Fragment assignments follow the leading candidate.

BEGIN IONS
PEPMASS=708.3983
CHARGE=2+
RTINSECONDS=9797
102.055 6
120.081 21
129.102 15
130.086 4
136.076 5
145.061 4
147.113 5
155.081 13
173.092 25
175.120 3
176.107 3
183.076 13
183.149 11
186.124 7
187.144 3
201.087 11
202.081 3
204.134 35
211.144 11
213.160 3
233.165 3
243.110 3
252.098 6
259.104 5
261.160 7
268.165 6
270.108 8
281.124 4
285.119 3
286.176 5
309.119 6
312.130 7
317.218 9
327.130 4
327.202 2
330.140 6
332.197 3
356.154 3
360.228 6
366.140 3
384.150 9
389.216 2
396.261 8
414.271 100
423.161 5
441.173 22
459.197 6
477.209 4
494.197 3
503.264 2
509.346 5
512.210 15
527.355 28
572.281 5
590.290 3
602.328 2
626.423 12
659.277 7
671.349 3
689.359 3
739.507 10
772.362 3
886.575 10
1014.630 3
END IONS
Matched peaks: 414.271 y4 | 204.134 y2 | 527.355 y5 | 173.092 a2 | 441.173 b6-H2O | 120.081 imm(F) | 512.210 b7-H2O | 129.102 y1-H2O | 183.076 b2-H2O | 626.423 y6 | 183.149 int. LP-CO | 211.144 int. LP | 201.087 b2 | 886.575 y8 | 739.507 y7 | 317.218 y3 | 384.150 b5-H2O | 396.261 y4-H2O | 270.108 b3-H2O | 186.124 y2-H2O | 261.160 int. FL | 659.277 b8-H2O | 268.165 int. PLG | 102.055 a1 | 360.228 int. FLV | 147.113 y1 | 259.104 int. SGGG | 327.130 b4-H2O | 145.061 int. SG | 130.086 y1-NH3 | 332.197 int. AFL | 243.110 int. GGGA | 233.165 int. FL-CO | 213.160 int. LV | 1014.630 y10 | 772.362 b9-H2O | 202.081 int. SGG | 389.216 int. GAFL
Best hit: EASGGGAFLVLPLGK (firm)
Error: +0.0 ppm; Bond coverage: 10 of 14; Species: Homo sapiens; Stretches of unproven order: E1-A2, S3-G5, G6-A7

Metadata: Taxonomy: Homo sapiens. Experimental condition: material: peripheral blood mononuclear cells; treatment: untreated control; extract: nuclear proteins; method: Q Exactive LC-MS/MS. Precursors were fragmented using HCD.